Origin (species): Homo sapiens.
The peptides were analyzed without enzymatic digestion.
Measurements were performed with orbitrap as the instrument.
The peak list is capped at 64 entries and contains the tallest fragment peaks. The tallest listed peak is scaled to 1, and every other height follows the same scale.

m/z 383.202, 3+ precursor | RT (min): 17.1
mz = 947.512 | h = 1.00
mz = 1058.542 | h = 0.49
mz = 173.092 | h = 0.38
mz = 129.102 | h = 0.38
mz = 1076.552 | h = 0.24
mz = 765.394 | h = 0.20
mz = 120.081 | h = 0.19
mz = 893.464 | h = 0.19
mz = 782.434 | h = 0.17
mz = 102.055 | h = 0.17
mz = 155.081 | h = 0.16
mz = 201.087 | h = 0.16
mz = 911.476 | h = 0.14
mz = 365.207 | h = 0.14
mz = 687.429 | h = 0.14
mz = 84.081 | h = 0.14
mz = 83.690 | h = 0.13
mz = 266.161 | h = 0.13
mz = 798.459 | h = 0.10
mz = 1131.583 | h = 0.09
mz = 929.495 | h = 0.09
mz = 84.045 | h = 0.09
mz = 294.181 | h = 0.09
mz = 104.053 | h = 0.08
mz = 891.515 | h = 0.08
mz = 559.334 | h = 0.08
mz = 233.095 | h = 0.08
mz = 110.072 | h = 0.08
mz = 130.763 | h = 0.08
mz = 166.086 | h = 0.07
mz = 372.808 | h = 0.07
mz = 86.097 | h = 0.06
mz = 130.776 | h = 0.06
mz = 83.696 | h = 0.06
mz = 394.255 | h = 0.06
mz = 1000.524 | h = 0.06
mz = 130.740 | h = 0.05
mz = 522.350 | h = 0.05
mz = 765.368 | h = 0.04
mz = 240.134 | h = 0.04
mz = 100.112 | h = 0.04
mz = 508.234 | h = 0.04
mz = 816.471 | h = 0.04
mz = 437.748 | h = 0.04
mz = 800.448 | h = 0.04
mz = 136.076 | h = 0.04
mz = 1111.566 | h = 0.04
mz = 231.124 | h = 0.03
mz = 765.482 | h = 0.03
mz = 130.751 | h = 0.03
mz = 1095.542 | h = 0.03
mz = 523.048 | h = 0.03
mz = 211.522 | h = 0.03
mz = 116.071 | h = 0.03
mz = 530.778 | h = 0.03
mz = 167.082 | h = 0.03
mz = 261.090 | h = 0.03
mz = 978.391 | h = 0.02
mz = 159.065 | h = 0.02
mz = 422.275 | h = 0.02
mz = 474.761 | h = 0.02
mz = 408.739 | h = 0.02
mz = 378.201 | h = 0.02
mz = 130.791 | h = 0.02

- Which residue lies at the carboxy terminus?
  The residue is phenylalanine (F).

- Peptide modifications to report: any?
  No, there is none to report.

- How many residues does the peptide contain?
  It contains 9 residues.

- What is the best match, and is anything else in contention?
  AEMEKHKKF
Conf.: confident

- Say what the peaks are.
  84.045 -> immonium E-H2O; 84.081 -> immonium K-NH3; 102.055 -> immonium E; 104.053 -> immonium M; 110.072 -> immonium H; 120.081 -> immonium F; 166.086 -> y1; 173.092 -> a2; 201.087 -> b2; 233.095 -> int EM-CO; 261.090 -> int EM; 266.161 -> int KH; 294.181 -> y2; 394.255 -> int KHK; 408.739 -> y6(2+); 422.275 -> y3; 522.350 -> int KHKK; 559.334 -> y4; 687.429 -> y5; 798.459 -> y6-H2O; 816.471 -> y6; 929.495 -> y7-H2O; 947.512 -> y7; 1058.542 -> y8-H2O; 1076.552 -> y8

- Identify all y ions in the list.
  y1, y2, y3, y4, y5, y6, y7 and y8.

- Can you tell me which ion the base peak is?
  That peak, m/z 947.512, is y7: the last 7 residues (MEKHKKF), charge 1+.

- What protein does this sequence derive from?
  Plectin (PLEC, Q15149), residues 2302 to 2310.

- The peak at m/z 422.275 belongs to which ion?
  m/z 422.275 is assigned as y3, that is, the last 3 residues (KKF), charge 1+.